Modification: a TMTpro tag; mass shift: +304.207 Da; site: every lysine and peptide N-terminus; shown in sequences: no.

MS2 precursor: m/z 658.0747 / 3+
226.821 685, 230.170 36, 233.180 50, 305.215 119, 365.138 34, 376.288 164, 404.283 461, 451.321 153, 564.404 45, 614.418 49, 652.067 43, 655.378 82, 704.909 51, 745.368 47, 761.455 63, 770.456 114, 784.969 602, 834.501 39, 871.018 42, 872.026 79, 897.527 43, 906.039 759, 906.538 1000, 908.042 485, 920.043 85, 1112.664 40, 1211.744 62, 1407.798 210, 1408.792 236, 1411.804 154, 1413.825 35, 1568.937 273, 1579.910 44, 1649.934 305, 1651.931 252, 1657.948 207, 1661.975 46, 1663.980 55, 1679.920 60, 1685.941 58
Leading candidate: VPLFVQIGEVIK plus a sodium ion in place of a proton (+21.982 Da), site not determined
Reliability: very likely
Fragment ions: 305.215 -> whole tag | 376.288 -> a1 | 404.283 -> b1 | 451.321 -> y1 | 564.404 -> y2 | 614.418 -> b3 | 652.067 -> precursor-H2O 3+ | 784.969 -> y11 2+ | 1112.664 -> y7 | 1211.744 -> y8 | 1568.937 -> y11

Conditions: Protein cleavage by trypsin. Acquisition was done on Orbitrap Fusion Lumos.